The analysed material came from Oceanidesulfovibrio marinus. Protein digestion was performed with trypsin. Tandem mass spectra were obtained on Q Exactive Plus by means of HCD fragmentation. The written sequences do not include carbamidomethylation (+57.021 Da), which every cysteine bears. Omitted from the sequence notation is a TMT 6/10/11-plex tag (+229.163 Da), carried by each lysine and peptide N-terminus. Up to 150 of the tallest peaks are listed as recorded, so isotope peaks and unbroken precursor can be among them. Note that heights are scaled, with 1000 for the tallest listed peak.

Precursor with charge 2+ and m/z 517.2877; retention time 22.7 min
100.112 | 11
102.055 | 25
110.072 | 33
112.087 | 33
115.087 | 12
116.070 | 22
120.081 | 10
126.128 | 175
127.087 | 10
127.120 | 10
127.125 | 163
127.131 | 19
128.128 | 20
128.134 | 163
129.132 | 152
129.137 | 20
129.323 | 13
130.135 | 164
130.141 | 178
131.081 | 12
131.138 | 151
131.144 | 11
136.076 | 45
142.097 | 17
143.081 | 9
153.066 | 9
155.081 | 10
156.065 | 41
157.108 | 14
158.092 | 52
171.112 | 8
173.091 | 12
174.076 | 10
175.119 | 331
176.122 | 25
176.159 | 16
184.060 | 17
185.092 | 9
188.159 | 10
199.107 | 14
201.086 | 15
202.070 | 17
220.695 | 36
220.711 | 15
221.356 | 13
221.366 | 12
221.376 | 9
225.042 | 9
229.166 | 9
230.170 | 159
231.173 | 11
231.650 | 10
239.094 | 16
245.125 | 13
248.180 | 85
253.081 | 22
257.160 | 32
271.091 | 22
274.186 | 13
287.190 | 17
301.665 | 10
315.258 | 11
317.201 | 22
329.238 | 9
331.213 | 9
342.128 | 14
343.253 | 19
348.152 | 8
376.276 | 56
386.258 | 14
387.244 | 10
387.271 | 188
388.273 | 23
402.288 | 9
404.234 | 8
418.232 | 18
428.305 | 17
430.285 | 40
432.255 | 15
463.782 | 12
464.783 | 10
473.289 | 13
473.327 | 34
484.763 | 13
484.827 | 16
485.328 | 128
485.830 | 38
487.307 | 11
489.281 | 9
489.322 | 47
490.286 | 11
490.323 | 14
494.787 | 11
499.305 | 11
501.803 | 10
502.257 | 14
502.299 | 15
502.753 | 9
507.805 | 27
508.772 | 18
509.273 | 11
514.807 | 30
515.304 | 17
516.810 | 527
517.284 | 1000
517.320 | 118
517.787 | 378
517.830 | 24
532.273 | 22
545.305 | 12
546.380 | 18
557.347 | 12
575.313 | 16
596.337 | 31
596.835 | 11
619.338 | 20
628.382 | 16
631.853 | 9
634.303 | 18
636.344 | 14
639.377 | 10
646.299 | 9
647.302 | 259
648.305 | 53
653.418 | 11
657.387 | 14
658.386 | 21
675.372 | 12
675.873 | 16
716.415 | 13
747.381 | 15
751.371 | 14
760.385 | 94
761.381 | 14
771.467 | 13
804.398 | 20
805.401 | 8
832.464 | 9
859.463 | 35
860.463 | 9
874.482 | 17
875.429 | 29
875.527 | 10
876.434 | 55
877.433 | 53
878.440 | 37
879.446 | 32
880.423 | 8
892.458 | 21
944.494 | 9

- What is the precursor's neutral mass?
  Multiplying (m/z − 1.00728) by 2 gives a neutral mass of 1032.561 Da.

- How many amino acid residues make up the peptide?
  Its length is 7 residues.

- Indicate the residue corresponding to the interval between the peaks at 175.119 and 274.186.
  The step is 99.067; valine (V) has residue mass 99.068 and matches it.

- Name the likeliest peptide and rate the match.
    GMNDLVR	0.99

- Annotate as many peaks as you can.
  112.087	immonium R-NH3
126.128	reporter
127.120	reporter
127.125	reporter
127.131	reporter
128.128	reporter
128.134	reporter
129.132	reporter
129.137	reporter
130.135	reporter
130.141	reporter
131.138	reporter
131.144	reporter
157.108	y1-H2O
158.092	y1-NH3
175.119	y1
176.122	y1 isotope
230.170	intact tag
231.173	intact tag isotope
257.160	y2-NH3
274.186	y2
287.190	b1
387.271	y3
388.273	y3 isotope
418.232	b2
502.299	y4
508.772	precursor-NH3²⁺
509.273	precursor-NH3²⁺ isotope
517.284	precursor²⁺
517.787	precursor²⁺ isotope
532.273	b3
647.302	b4
648.305	b4 isotope
747.381	y6
760.385	b5